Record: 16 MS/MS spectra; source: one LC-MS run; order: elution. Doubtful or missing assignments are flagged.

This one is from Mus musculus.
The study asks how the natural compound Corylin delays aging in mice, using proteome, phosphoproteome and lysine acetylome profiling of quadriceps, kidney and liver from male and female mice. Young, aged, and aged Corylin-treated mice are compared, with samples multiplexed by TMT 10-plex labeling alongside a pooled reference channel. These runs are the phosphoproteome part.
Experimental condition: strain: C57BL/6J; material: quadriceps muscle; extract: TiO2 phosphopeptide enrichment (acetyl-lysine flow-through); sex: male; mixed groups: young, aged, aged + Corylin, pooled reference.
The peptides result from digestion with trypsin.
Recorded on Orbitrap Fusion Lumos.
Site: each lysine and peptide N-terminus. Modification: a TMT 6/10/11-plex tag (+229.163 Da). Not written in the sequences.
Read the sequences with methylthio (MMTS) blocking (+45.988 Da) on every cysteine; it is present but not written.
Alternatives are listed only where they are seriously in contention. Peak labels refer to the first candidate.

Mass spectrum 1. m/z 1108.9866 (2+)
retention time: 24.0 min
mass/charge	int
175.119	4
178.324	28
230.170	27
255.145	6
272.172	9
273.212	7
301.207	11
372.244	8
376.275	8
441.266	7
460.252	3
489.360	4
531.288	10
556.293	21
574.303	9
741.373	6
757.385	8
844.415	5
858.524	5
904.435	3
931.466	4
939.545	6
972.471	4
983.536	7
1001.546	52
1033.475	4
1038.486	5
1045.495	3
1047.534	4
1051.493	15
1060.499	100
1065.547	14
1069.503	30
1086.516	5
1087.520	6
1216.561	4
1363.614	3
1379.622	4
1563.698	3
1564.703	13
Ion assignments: 175.12 -> y1+ | 230.17 -> tag ion | 255.15 -> y2-NH3+ | 272.17 -> y2+ | 273.21 -> a1+ | 301.21 -> b1+ | 372.24 -> b2+ | 441.27 -> b3-H3PO4+ | 460.25 -> y4+ | 531.29 -> y5+ | 556.29 -> b4-H3PO4+ | 741.37 -> b6-H3PO4+ | 757.39 -> y7+ | 844.42 -> y8+ | 904.44 -> b7-H3PO4+ | 972.47 -> y9+ | 1033.48 -> b8-H3PO4+ | 1086.52 -> y10+ | 1087.52 -> y10+ M+1 | 1563.70 -> y14+
Possible peptides:
1) AAS[Phospho]DGQYENQSPEATSPR - 0.99
Calculated mass: 2215.9586 Da
Explained intensity: 33%
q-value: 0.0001
Source protein: Tensin-1 (Tns1, E9Q0S6)
Organism: Mus musculus

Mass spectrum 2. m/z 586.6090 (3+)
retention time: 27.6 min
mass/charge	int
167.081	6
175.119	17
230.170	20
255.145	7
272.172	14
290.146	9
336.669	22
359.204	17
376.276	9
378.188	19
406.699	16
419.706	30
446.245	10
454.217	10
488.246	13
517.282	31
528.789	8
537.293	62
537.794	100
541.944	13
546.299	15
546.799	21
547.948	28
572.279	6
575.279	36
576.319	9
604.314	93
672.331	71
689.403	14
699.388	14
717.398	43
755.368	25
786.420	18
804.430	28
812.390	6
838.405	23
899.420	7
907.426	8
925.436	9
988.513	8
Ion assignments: 175.12 -> y1+ | 230.17 -> tag ion | 255.15 -> y2-NH3+ | 272.17 -> y2+ | 336.67 -> y6++ | 359.20 -> y3+ | 378.19 -> y7-H3PO4++ | 446.25 -> b2+ | 488.25 -> y4+ | 517.28 -> b3+ | 575.28 -> y5+ | 576.32 -> a4+ | 604.31 -> b4+ | 672.33 -> y6+ | 689.40 -> a5+ | 699.39 -> b5-H2O+ | 717.40 -> b5+ | 755.37 -> y7-H3PO4+ | 786.42 -> b6-H2O+ | 804.43 -> b6+ | 988.51 -> b8-H3PO4+
Possible peptides:
1) DTASLSTT[Phospho]PSESPR - 0.98
Calculated mass: 1756.8083 Da
Explained intensity: 58%
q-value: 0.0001
Source protein: Gephyrin (Gphn, Q8BUV3)
Organism: Mus musculus

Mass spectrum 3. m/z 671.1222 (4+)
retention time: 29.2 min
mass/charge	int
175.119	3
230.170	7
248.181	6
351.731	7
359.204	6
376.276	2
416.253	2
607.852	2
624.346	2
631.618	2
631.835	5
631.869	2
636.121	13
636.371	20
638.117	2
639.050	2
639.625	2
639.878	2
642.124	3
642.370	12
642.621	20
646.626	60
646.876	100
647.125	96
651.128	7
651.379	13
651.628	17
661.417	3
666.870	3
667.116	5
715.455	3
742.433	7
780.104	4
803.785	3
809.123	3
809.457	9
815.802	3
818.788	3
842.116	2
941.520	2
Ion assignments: 175.12 -> y1+ | 230.17 -> tag ion | 351.73 -> b2++ | 359.20 -> y3+ | 416.25 -> b3++ | 631.84 -> b7++ | 646.63 -> parent-H3PO4++++ | 646.88 -> parent-H3PO4++++ M+1 | 647.13 -> parent-H3PO4++++ M+2 | 661.42 -> y10-H3PO4++ | 666.87 -> parent-NH3++++ | 667.12 -> parent-NH3++++ M+1 | 941.52 -> y15-H3PO4++
Possible peptides:
1) KDEQSSELRPAVKS[Phospho]PSR - 0.90
Calculated mass: 2680.4518 Da
Explained intensity: 64%
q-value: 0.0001
Source protein: Myelin protein P0 (Mpz, A0A5F8MPM4)
Organism: Mus musculus

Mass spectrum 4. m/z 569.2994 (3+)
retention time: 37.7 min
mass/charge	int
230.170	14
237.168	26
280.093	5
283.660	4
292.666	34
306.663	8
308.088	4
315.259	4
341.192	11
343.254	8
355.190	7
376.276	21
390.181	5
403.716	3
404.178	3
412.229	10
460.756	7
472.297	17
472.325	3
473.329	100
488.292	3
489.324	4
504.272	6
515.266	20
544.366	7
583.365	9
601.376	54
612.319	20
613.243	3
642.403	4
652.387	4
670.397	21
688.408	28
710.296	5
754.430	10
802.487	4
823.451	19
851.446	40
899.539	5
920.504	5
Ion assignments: 230.17 -> tag ion | 237.17 -> y2++ | 376.28 -> y1+ | 473.33 -> y2+ | 515.27 -> b3-H3PO4+ | 612.32 -> b4-H3PO4+ | 613.24 -> b3+ | 710.30 -> b4+ | 802.49 -> y5+ | 899.54 -> y6+
Possible peptides:
1) SES[Phospho]PPPLSEPK - 0.90
2) S[Phospho]ESPPPLSEPK - 0.10
The fragments leave the site open.
Calculated mass: 1704.8741 Da
Explained intensity: 38%
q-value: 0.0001
Source protein: Bromodomain-containing protein 3 (Brd3, Q8K2F0)
Organism: Mus musculus

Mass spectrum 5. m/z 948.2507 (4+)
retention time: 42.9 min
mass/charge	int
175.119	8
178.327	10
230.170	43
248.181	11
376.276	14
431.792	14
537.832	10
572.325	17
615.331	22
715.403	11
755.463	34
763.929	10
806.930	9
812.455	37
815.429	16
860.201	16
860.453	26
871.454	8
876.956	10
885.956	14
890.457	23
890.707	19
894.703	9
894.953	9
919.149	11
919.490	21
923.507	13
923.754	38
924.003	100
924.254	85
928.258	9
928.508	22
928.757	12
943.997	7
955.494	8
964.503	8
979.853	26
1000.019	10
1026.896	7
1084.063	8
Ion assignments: 230.17 -> tag ion | 376.28 -> y1+ | 615.33 -> b5+ | 755.46 -> y5+ | 815.43 -> b13++ | 860.45 -> y11-H2O++ | 919.15 -> b22+++ | 919.49 -> b22+++ M+1 | 923.75 -> parent-H3PO4++++ | 924.00 -> parent-H3PO4++++ M+1 | 924.25 -> parent-H3PO4++++ M+2 | 944.00 -> parent-NH3++++
Possible peptides:
1) AAAGDGPSASEKEPSAPATEKDLS[Phospho]PPNAK - 0.50

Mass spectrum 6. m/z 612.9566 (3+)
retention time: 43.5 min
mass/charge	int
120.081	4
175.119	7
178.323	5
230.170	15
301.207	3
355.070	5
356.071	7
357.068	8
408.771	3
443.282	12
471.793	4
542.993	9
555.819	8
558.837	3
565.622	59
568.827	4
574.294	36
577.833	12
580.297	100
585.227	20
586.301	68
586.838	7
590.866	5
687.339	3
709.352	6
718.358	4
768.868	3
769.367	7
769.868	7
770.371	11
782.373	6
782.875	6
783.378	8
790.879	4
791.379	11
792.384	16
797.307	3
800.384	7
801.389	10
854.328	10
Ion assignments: 120.08 -> imm(F) | 175.12 -> y1+ | 230.17 -> tag ion | 301.21 -> b1+ | 408.77 -> b4++ | 443.28 -> b5-H3PO4++ | 471.79 -> b6-H3PO4++ | 577.83 -> b8-H3PO4++ | 580.30 -> parent-H3PO4+++ | 585.23 -> y4+ | 709.35 -> b10-H3PO4++ | 797.31 -> y6+ | 854.33 -> y7+
Possible peptides:
1) AGKTS[Phospho]GPDCNFR - 0.95
Calculated mass: 1835.8465 Da
Explained intensity: 38%
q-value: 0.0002
Source protein: Titin (Ttn, A2ASS6)
Organism: Mus musculus

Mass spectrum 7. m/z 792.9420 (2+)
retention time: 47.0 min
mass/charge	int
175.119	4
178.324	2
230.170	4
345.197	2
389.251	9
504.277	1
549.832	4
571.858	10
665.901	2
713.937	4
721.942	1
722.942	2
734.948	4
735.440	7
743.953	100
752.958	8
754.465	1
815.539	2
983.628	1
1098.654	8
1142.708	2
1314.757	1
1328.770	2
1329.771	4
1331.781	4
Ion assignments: 175.12 -> y1+ | 230.17 -> tag ion | 345.20 -> b1+ | 389.25 -> y3+ | 504.28 -> y4+ | 549.83 -> b6-H3PO4++ | 571.86 -> y8-H3PO4++ | 743.95 -> parent-H3PO4++ | 815.54 -> b3+ | 983.63 -> b5-H3PO4+ | 1098.65 -> b6-H3PO4+ | 1142.71 -> y8-H3PO4+
Possible peptides:
1) DLKVS[Phospho]DITR - 0.99
Calculated mass: 1583.8690 Da
Explained intensity: 78%
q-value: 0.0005
Source protein: Titin (Ttn, A2ASS6)
Organism: Mus musculus

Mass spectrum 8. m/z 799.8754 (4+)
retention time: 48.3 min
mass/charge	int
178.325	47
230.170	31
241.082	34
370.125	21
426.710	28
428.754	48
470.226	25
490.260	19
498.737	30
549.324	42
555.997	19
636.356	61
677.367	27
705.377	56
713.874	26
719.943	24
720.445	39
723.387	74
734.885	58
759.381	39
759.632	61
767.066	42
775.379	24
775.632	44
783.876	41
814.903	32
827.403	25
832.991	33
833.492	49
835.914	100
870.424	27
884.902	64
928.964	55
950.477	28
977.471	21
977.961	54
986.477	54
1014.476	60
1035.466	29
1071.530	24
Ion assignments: 230.17 -> tag ion | 428.75 -> y7++ | 490.26 -> y4+ | 549.32 -> b3+ | 636.36 -> b4+ | 705.38 -> b5-H2O+ | 723.39 -> b5+ | 734.89 -> y14-H3PO4++ | 775.38 -> parent-H3PO4++++ | 775.63 -> parent-H3PO4++++ M+1 | 783.88 -> y14++ | 835.91 -> y16-H3PO4++ | 870.42 -> b6+ | 884.90 -> y16++ | 928.96 -> y18-H3PO4++ | 950.48 -> b8-CH4SO+ | 977.96 -> y18++ | 986.48 -> y19-H3PO4++ | 1014.48 -> b8+ | 1035.47 -> y19++ | 1071.53 -> y21-H3PO4++
Possible peptides:
1) ATFSSM[Oxidation]SGLDSVSDSGEGRGS[Phospho]PLREVSR - 0.80
2) ATFSSM[Oxidation]SGLDSVSDS[Phospho]GEGRGSPLREVSR - 0.05
The fragments leave the site open.
Source protein: LIM domain only 7 (Lmo7, A0AAQ4VMW3)
Organism: Mus musculus

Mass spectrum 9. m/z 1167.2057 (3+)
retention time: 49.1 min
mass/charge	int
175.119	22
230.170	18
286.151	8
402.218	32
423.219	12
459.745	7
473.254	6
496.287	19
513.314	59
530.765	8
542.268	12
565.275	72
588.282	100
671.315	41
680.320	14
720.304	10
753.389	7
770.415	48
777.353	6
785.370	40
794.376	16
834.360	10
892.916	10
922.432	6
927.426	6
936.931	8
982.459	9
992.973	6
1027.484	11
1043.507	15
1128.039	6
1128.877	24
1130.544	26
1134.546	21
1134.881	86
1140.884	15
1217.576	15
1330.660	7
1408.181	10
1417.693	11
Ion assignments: 175.12 -> y1+ | 230.17 -> tag ion | 286.15 -> y2-NH3+ | 402.22 -> b2+ | 423.22 -> b6++ | 473.25 -> b3+ | 496.29 -> y4-NH3+ | 513.31 -> y4+ | 530.77 -> b8++ | 565.28 -> b9-H3PO4++ | 588.28 -> b4+ | 671.32 -> b5-H2O+ | 720.30 -> b11++ | 753.39 -> y6-NH3+ | 770.42 -> y6+ | 785.37 -> b13-H3PO4++ | 834.36 -> b13++ | 892.92 -> b15-H3PO4++ | 992.97 -> b17-H3PO4++ | 1043.51 -> y9+ | 1128.04 -> y21-H2O++ | 1130.54 -> y10+ | 1134.55 -> parent-H3PO4+++ | 1217.58 -> y11+ | 1330.66 -> y12+ | 1417.69 -> y13+
Possible peptides:
1) GDADTRTNS[Phospho]PDLDSQSLSLSSGTDQEPLQR - 0.98
Calculated mass: 3498.5950 Da
Explained intensity: 73%
Source protein: Actin-binding LIM protein 2 (Ablim2, Q8BL65)
Organism: Mus musculus

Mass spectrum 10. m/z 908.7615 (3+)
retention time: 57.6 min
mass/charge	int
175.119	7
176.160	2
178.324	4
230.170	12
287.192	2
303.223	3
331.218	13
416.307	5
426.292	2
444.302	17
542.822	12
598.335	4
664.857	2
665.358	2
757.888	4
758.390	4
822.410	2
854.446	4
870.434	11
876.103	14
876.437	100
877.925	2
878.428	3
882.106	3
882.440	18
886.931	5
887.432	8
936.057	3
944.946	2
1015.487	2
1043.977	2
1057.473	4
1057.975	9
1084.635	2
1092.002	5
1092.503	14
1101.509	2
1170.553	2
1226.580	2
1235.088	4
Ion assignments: 175.12 -> y1+ | 230.17 -> tag ion | 303.22 -> a1+ | 331.22 -> b1+ | 416.31 -> a2+ | 426.29 -> b2-H2O+ | 444.30 -> b2+ | 542.82 -> y6++ | 598.34 -> y4+ | 664.86 -> y8++ | 665.36 -> y8++ M+1 | 757.89 -> y10++ | 758.39 -> y10++ M+1 | 822.41 -> y11++ | 854.45 -> b6-H3PO4+ | 876.10 -> parent-H3PO4+++ | 877.93 -> y12-H2O++ | 878.43 -> y12-H2O++ M+1 | 886.93 -> y12++ | 887.43 -> y12++ M+1 | 1084.64 -> y6+ | 1092.00 -> y16-H3PO4++
Possible peptides:
1) TLPS[Phospho]EDEEGEEDKEFYLR - 0.99
Calculated mass: 2723.2621 Da
Explained intensity: 42%
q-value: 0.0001
Source protein: Nesprin-1 (Syne1, Q6ZWR6)
Organism: Mus musculus

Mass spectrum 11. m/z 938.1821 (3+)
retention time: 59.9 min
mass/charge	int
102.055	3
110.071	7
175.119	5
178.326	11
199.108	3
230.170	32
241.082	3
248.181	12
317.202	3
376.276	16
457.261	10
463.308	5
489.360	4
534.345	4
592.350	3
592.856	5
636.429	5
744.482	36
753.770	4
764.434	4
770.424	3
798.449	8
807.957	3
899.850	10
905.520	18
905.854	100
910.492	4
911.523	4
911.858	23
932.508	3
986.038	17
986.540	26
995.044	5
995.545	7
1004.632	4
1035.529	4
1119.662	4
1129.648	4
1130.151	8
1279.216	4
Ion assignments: 230.17 -> tag ion | 317.20 -> b1+ | 376.28 -> y1+ | 457.26 -> b3-H3PO4+ | 463.31 -> y2+ | 534.35 -> y3+ | 744.48 -> y5+ | 798.45 -> b11-H3PO4++ | 905.52 -> parent-H3PO4+++ | 932.51 -> parent-NH3+++ | 986.04 -> b14-H3PO4++ | 986.54 -> b14-H3PO4++ M+1 | 1119.66 -> y8+ | 1129.65 -> y16++ | 1130.15 -> y16++ M+1
Possible peptides:
1) SAS[Phospho]PSQKRPTDFIDPLASK - 0.85
Calculated mass: 2811.5140 Da
Explained intensity: 45%
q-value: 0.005
Source protein: RNA polymerase II elongation factor ELL (Ell, O08856)
Organism: Mus musculus

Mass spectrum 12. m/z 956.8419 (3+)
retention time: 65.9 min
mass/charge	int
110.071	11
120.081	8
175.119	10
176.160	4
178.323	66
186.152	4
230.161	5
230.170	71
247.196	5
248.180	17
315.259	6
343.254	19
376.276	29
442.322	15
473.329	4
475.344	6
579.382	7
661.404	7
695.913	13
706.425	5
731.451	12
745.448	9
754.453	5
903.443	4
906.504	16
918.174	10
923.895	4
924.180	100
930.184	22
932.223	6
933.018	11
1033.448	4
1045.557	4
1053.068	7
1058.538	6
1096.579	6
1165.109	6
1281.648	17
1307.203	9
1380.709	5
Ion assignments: 110.07 -> imm(H) | 120.08 -> imm(F) | 175.12 -> y1+ | 230.17 -> tag ion | 315.26 -> a1+ | 343.25 -> b1+ | 442.32 -> b2+ | 579.38 -> b3+ | 661.40 -> b9++ | 695.91 -> b10-H3PO4++ | 706.43 -> y6+ | 745.45 -> b11-H3PO4++ | 906.50 -> y8+ | 924.18 -> parent-H3PO4+++ | 933.02 -> b14-H3PO4++ | 1053.07 -> y18-H3PO4++ | 1096.58 -> y19-H3PO4++ | 1165.11 -> y20-H3PO4++ | 1281.65 -> y11+ | 1380.71 -> y12+
Possible peptides:
1) LVHSGPSKGS[Phospho]VPYDAELSFALR - 0.75
2) LVHSGPS[Phospho]KGSVPYDAELSFALR - 0.10
The fragments leave the site open.
Source protein: Alpha-1-syntrophin (Snta1, Q61234)
Organism: Mus musculus

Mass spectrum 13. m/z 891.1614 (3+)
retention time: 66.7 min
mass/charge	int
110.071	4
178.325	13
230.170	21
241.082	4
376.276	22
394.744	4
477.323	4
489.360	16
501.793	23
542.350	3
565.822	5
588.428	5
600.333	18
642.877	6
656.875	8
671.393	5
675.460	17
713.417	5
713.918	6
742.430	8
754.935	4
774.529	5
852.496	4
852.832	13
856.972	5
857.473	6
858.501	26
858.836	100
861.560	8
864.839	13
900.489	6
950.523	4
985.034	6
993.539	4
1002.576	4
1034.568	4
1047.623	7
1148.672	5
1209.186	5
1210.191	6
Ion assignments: 230.17 -> tag ion | 376.28 -> y1+ | 394.74 -> b5++ | 489.36 -> y2+ | 501.79 -> b7++ | 565.82 -> b8++ | 588.43 -> y3+ | 600.33 -> b9-H3PO4++ | 656.88 -> b10-H3PO4++ | 675.46 -> y4+ | 713.42 -> b11-H3PO4++ | 713.92 -> b11-H3PO4++ M+1 | 774.53 -> y5+ | 856.97 -> b14-H3PO4++ | 857.47 -> b14-H3PO4++ M+1 | 858.50 -> parent-H3PO4+++ | 861.56 -> y6+ | 900.49 -> b15-H3PO4++ | 993.54 -> b17-H3PO4++ | 1002.58 -> b7+ | 1047.62 -> y8+ | 1148.67 -> y9+
Possible peptides:
1) STTLRVDQS[Phospho]ILTGESVSVIK - 0.99
Calculated mass: 2670.4611 Da
Explained intensity: 52%
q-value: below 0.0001

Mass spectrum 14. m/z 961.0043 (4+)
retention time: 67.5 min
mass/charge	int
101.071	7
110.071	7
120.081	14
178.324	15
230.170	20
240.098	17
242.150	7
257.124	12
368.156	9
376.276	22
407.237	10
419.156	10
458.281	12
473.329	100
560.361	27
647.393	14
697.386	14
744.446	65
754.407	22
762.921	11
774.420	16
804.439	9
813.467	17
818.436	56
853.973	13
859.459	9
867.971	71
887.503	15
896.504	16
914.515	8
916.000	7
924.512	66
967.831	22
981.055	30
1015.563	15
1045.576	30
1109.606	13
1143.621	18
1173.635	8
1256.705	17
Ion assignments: 101.07 -> imm(Q) | 110.07 -> imm(H) | 230.17 -> tag ion | 242.15 -> internal QL | 257.12 -> internal QQ | 376.28 -> y1+ | 407.24 -> y6-H3PO4++ | 458.28 -> b2+ | 473.33 -> y2+ | 560.36 -> y3+ | 647.39 -> y4+ | 697.39 -> b10++ | 744.45 -> y5+ | 754.41 -> b11++ | 774.42 -> b5+ | 813.47 -> y6-H3PO4+ | 818.44 -> b12++ | 859.46 -> b13-NH3++ | 867.97 -> b13++ | 887.50 -> b6+ | 914.52 -> y7-H3PO4+ | 916.00 -> b14-NH3++ | 924.51 -> b14++ | 981.06 -> b15++ | 1015.56 -> b7+ | 1045.58 -> b16++ | 1109.61 -> b17++ | 1143.62 -> b8+ | 1173.64 -> b18++ | 1256.71 -> b9+
Possible peptides:
1) LDSTQLQQLHNQVLLEQQQLQNTS[Phospho]PSSPK - 0.99
Calculated mass: 3839.9824 Da
Explained intensity: 84%
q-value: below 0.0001
Source protein: Myopalladin (Mypn, Q5DTJ9)
Organism: Mus musculus

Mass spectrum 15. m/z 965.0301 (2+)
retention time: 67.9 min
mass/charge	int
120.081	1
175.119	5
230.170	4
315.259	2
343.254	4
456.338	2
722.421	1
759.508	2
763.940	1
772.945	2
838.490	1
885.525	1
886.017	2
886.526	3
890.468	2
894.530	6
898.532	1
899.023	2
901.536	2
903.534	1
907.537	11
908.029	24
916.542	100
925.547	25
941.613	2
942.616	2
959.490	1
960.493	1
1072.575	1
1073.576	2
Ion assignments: 120.08 -> imm(F) | 175.12 -> y1+ | 230.17 -> tag ion | 315.26 -> a1+ | 343.25 -> b1+ | 456.34 -> b2+ | 759.51 -> b4+ | 890.47 -> y10+ | 941.61 -> b6-H3PO4+ | 959.49 -> y11-H3PO4+ | 960.49 -> y11-H3PO4+ M+1 | 1072.58 -> y12-H3PO4+
Possible peptides:
1) IIFRLS[Phospho]GTGSAGATIR - 0.85
Calculated mass: 1928.0448 Da
Explained intensity: 13%
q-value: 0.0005
Source protein: Phosphoglucomutase-1 (Pgm1, Q9D0F9)
Organism: Mus musculus

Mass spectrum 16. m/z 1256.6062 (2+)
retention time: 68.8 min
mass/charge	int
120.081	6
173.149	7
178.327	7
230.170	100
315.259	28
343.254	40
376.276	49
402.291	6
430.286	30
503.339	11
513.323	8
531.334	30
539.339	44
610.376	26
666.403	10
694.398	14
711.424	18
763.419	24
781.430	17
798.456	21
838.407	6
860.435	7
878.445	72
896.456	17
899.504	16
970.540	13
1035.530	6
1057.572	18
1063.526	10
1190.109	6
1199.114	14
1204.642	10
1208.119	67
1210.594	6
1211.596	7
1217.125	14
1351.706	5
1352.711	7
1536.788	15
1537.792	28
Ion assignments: 120.08 -> imm(F) | 230.17 -> tag ion | 315.26 -> a1+ | 343.25 -> b1+ | 376.28 -> y1+ | 402.29 -> a2+ | 430.29 -> b2+ | 503.34 -> a3+ | 513.32 -> b3-H2O+ | 531.33 -> b3+ | 539.34 -> y2+ | 610.38 -> y3+ | 666.40 -> a4+ | 694.40 -> b4+ | 711.42 -> y4+ | 763.42 -> b5-H3PO4+ | 781.43 -> y5-NH3+ | 798.46 -> y5+ | 878.45 -> b6-H3PO4+ | 899.50 -> y6+ | 970.54 -> y7+ | 1057.57 -> y8+ | 1063.53 -> b9-H3PO4+ | 1204.64 -> y9+ | 1210.59 -> b10-H3PO4+ | 1211.60 -> b10-H3PO4+ M+1 | 1351.71 -> y10+ | 1352.71 -> y10+ M+1 | 1536.79 -> y13+ | 1537.79 -> y13+ M+1
Possible peptides:
1) LSTYS[Phospho]DGGAFFSATSTAYK - 0.99
Calculated mass: 2511.1976 Da
Explained intensity: 82%
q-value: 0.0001